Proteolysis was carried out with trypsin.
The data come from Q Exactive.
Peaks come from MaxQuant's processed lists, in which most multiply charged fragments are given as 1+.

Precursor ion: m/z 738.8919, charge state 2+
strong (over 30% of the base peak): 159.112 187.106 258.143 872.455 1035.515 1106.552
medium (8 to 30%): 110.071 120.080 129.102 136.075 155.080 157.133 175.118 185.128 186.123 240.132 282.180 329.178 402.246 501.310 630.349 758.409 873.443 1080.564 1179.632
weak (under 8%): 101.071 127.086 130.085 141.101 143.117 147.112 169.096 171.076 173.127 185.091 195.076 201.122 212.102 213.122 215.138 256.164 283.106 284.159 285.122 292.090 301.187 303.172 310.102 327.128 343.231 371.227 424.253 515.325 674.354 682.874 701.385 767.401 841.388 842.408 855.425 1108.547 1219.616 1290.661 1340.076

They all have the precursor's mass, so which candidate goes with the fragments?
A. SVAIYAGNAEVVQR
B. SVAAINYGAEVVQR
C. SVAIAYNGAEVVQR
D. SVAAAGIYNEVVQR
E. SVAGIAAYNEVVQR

Answer: C
The counts of b and y ions that match are 12 for A, 12 for B, 14 for C, 9 for D and 8 for E.

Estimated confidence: near certain
Peak annotations:
258.143 → b_3
187.106 → b_2
1035.515 → y_9
1106.552 → y_10
159.112 → a_2
872.455 → y_8
758.409 → y_7
185.128 → AI internal
157.133 → AI-CO internal
136.075 → Imm-Y
175.118 → y_1
402.246 → y_3
240.132 → b_3-H2O
630.349 → y_5
501.310 → y_4
256.164 → AIA internal
371.227 → b_4
169.096 → b_2-H2O
303.172 → y_2
343.231 → a_4
855.425 → y_8-NH3
701.385 → y_6
424.253 → b_5-H2O
101.071 → Imm-Q
1290.661 → y_12